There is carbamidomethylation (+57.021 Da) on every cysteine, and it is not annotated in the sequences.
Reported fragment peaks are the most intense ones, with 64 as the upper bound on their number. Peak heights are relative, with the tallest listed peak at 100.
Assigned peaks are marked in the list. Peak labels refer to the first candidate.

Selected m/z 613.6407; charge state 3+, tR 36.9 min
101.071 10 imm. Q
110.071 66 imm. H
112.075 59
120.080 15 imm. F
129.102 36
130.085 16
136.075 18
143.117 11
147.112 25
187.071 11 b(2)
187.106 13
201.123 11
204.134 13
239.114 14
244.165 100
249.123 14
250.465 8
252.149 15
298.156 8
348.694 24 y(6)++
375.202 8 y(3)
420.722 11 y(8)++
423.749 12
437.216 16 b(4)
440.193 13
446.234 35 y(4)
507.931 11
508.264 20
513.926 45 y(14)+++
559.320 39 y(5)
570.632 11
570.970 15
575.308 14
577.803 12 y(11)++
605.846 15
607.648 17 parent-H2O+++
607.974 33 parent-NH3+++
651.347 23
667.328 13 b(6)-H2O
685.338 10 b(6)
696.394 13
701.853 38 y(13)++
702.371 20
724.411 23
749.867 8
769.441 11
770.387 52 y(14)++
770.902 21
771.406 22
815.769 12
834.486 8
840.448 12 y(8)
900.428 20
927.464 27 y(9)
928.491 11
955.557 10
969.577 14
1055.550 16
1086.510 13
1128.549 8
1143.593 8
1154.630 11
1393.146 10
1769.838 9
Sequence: N[Deamidated]AIHTFVQSGSHLAARE - 0.99
Modified residues: deamidation on N1 | Molecular formula: C79H123N25O26 | Calculated monoisotopic mass: 1837.9071 Da | Error: -3.7 ppm | Matched intensity: 39% | Backbone bonds with an ion: 10 of 16 | Protein's organism: Homo sapiens | Order taken from the database: N1-A2, T5-F6, V7-Q8, G10-S11, A15-E17

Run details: This one is from Homo sapiens. Fragmentation method: HCD.